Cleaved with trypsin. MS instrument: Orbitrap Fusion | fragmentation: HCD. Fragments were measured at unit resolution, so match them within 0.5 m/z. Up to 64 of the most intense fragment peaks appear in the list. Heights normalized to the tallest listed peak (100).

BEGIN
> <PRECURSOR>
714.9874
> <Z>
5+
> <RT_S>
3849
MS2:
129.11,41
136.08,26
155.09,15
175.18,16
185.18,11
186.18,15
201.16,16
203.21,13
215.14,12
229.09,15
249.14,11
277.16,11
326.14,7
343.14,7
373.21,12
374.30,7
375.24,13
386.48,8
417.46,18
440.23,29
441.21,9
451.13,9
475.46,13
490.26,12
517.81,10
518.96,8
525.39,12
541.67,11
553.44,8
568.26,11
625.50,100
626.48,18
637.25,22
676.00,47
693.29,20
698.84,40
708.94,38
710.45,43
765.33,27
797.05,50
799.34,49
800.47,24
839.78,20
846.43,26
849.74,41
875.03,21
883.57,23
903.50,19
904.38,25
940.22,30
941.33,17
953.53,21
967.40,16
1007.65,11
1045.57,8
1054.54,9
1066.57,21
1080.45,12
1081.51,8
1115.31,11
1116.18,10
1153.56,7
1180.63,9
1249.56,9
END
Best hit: GDEDRILPAVNKGDALTLVELTPAQHFTKPPAR at M+1
How sure: about even
Alternatives: GDEDRILPAVDKGDALTLVELTPAQHFTKPPAR [less likely]
Another sequence also explains some of the peaks.
Measured neutral mass: 3569.901 Da (M+1 peak)
Fragment assignments under the best match: y(1) at 175.18 | y(3) at 343.14 | y(4) at 440.23 | y(5) at 568.26 | y(11) at 1249.56 | y(11)(2+) at 625.50 | y(12)(2+) at 676.00 | y(14)(2+) at 797.05 | y(15)(2+) at 846.43 | y(16)(2+) at 903.50 | b(7) at 799.34 | b(9) at 967.40 | b(10) at 1066.57 | b(11) at 1180.63 | b(17)(2+) at 883.57 | b(18)(2+) at 940.22 | b(20)(2+) at 1054.54 | y(2)-NH3 at 229.09 | y(3)-NH3 at 326.14 | b(2)-H2O at 155.09 | y(8) or y(17)(2+) at 953.53 | y(4) iso1 at 441.21 | b(7) iso1 at 800.47